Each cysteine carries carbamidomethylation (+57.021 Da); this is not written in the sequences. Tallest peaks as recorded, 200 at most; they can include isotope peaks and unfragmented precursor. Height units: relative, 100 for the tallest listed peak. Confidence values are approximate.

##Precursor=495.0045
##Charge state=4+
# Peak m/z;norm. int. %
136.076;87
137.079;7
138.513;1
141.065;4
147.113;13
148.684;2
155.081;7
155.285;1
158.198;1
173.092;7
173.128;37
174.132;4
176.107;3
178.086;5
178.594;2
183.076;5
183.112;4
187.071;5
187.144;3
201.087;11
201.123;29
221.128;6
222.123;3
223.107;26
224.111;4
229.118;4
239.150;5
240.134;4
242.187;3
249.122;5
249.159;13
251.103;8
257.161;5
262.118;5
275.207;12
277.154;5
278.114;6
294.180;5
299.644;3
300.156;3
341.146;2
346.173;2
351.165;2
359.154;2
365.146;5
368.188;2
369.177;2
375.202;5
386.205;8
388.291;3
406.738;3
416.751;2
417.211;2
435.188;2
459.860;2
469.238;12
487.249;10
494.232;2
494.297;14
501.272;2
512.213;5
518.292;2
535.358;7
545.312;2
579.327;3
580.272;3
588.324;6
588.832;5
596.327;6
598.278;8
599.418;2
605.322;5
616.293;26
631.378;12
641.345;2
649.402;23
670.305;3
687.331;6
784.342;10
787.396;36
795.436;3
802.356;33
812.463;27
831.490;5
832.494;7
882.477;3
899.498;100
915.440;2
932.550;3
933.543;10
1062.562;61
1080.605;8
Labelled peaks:
147.113: y1 +K
275.207: y2 +K
388.291: y3 +L
535.358: y4 +F
649.402: y5 +N
812.463: y6 +Y
406.738: y6^2+
899.498: y7 +S
1062.562: y8 +Y
588.324: y9^2+ +L
257.161: b2 +KQ
386.205: b3 +E
487.249: b4 +T
616.293: b5 +E
687.331: b6 +A
802.356: b7 +D
915.440: b8 +L
795.436: y6-17
882.477: y7-17
579.327: y9-18^2+
787.396: y13-18^2+
239.150: b2-18
240.134: b2-17
368.188: b3-18
369.177: b3-17
469.238: b4-18
598.278: b5-18
299.644: b5-18^2+
670.305: b6-17
784.342: b7-18
173.092: int EA-28
183.076: int EA-18
187.071: int AD
201.087: int EA
201.123: int DL-28
223.107: int YS-28
229.118: int DL
242.187: int LK
249.159: int LY-28
251.103: int YS
262.118: int NF
277.154: int LY
278.114: int YN
300.156: int ADL
341.146: int QET-18
359.154: int QET
365.146: int SYN
375.202: int NFL
512.213: int SYNF
136.076: imm. Y
137.079: imm. Y isotope
224.111: int YS-28 isotope
First choice: KQETEADLYSYNFLKK - 0.99
Mods: none; Theoretical neutral mass: 1975.9891 Da; Precursor mass error: -0.1 ppm; Intensity explained: 78%; Protein's organism: Flavobacterium johnsoniae; Neutral mass: 1975.989 Da; Residues the ladder does not order: K1-Q2

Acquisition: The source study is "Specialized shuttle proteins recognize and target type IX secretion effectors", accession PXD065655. The analysed material came from Flavobacterium johnsoniae. Experimental condition: strain: CJ1827 (streptomycin-resistant derivative of ATCC 17061); material: cell lysate; medium: Casitone Yeast Extract (CYE); extract: anti-GFP co-immunoprecipitation after DSSO cross-linking. Digest: trypsin. Run on Q Exactive Plus. Fragments with a clear isotope pattern were recalculated as singly charged ions.